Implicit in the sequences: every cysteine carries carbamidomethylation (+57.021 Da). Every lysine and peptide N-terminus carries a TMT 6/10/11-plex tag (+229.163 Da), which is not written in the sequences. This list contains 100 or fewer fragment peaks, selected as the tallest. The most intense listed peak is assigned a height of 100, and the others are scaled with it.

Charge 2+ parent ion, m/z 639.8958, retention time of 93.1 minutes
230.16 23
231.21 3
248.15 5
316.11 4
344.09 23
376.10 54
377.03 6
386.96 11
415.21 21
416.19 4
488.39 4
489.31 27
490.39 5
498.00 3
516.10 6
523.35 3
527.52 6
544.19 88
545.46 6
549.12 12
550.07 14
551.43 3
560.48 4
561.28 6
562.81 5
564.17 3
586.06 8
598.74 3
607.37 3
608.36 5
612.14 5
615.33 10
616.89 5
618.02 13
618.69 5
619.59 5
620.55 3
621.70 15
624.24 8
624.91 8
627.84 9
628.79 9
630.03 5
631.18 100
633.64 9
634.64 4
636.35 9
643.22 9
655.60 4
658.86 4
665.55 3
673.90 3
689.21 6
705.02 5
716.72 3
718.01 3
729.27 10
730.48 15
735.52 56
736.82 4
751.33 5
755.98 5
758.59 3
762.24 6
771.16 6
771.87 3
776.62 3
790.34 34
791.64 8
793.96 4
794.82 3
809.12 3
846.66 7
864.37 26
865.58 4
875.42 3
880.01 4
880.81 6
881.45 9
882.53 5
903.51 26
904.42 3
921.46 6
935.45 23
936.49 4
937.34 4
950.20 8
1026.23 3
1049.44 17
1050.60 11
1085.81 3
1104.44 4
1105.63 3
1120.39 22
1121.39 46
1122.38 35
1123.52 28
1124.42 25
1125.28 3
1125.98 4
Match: NAEVFLK
Assignment confidence: near certain, 99%
Modified residues: only the fixed ones
Chemical formula: C54[13C]8H101N11[15N]2O15
Precursor error: +1.7 ppm
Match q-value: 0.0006
Neutral mass: 1277.777 Da
Ion assignments: 316.11 -> a1 | 344.09 -> b1 | 376.10 -> y1 | 377.03 -> y1 13C | 415.21 -> b2 | 416.19 -> b2 13C | 489.31 -> y2 | 490.39 -> y2 13C | 544.19 -> b3 | 631.18 -> prec-H2O^2 | 636.35 -> y3 | 643.22 -> b4 | 735.52 -> y4 | 790.34 -> b5 | 864.37 -> y5 | 875.42 -> a6 | 903.51 -> b6 | 904.42 -> b6 13C | 935.45 -> y6 | 936.49 -> y6 13C

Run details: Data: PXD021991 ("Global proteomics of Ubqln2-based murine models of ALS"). Organisms in this study: Homo sapiens and Mus musculus. The sample: material: hippocampus; tmt channels: Ubqln2 knockout and wild type littermates mixed; method: TMT10-plex SPS-MS3, Orbitrap Fusion; fraction: 11. Enzyme: trypsin. Acquired with CID fragmentation. MS2 resolution: low (0.5 m/z tolerance).